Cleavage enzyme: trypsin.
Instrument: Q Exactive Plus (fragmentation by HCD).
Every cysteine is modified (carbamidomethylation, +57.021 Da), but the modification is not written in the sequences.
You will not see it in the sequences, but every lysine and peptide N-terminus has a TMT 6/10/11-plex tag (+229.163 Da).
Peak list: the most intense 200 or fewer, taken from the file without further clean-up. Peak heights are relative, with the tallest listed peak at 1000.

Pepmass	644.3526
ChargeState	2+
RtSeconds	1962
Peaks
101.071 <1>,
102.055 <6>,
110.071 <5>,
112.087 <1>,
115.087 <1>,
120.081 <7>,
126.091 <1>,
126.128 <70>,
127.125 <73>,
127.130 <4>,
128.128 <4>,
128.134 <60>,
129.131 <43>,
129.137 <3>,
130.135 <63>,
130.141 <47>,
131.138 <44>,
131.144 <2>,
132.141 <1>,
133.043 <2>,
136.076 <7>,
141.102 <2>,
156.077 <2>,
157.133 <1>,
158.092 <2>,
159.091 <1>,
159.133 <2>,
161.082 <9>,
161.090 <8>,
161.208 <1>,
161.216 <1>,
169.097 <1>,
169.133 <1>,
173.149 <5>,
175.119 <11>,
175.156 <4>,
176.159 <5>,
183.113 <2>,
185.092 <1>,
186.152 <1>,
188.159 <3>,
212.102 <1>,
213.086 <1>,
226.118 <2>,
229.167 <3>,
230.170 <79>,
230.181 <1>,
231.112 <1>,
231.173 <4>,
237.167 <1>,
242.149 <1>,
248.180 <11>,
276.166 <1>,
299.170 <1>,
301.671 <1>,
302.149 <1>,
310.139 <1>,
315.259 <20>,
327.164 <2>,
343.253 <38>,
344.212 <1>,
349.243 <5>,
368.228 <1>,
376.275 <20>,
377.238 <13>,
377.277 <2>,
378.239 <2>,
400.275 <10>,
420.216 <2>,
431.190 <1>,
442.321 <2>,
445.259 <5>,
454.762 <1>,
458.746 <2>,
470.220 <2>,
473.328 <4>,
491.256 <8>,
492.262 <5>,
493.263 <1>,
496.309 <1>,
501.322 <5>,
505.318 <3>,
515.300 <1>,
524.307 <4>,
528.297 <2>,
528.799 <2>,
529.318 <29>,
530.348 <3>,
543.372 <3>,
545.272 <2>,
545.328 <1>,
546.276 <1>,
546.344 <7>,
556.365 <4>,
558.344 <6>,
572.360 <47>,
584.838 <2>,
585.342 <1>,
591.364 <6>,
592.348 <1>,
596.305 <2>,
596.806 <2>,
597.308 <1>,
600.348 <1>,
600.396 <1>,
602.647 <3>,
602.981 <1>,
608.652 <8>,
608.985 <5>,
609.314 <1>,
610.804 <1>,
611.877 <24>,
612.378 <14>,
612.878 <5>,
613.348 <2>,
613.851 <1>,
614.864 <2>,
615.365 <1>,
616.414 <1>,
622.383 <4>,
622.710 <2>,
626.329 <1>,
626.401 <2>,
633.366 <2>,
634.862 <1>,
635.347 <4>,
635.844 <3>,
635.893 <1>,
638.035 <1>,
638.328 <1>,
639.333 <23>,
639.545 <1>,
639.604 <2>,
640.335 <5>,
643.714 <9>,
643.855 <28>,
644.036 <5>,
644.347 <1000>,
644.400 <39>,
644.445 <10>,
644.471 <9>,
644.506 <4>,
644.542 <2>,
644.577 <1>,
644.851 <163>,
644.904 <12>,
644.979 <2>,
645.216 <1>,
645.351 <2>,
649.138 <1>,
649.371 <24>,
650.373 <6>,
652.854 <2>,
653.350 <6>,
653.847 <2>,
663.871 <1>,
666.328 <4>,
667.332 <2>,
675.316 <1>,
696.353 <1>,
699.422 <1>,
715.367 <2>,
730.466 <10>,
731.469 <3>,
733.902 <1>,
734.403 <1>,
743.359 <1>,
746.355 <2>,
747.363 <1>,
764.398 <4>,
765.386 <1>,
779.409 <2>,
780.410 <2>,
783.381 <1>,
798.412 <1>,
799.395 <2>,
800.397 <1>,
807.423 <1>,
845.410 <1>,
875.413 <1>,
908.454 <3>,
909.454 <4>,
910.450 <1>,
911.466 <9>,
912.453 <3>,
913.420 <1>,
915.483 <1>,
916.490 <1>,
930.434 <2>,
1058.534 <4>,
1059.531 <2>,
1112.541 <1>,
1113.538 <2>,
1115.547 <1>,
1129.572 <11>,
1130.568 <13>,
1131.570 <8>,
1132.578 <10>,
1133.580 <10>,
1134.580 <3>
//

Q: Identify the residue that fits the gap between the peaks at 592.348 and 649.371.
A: That is a gap of 57.023, so it matches glycine (G) (residue mass 57.021).

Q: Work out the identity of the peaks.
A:
- 376.275: y1
- 505.318: y2
- 592.348: y3
- 649.371: y4
- 764.398: y5
- 911.466: y6
- 377.238: b1
- 524.307: b2
- 639.333: b3
- 696.353: b4
- 783.381: b5
- 349.243: a1
- 496.309: a2
- 635.347: precursor-H2O²⁺
- 102.055: immonium E
- 120.081: immonium F
- 230.170: tag ion
- 126.128: reporter ion
- 127.125: reporter ion
- 127.130: reporter ion
- 128.128: reporter ion
- 128.134: reporter ion
- 129.131: reporter ion
- 129.137: reporter ion
- 130.135: reporter ion
- 130.141: reporter ion
- 131.138: reporter ion
- 131.144: reporter ion
- 132.141: reporter ion 13C
- 231.173: tag ion 13C
- 377.277: y1 13C
- 378.239: b1 13C
- 635.844: precursor-H2O²⁺ 13C
- 640.335: b3 13C
- 650.373: y4 13C

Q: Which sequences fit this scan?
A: FFDGSEK
Estimated confidence: 95%
Also possible: -

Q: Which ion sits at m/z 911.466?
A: m/z 911.466 is due to y6, that is, the last 6 residues (FDGSEK), charge 1+.

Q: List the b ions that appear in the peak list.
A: b1, b2, b3, b4 and b5.

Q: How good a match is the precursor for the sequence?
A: theoretical_mz=644.3529; error=-0.5 ppm.

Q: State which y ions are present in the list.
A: y1, y2, y3, y4, y5 and y6.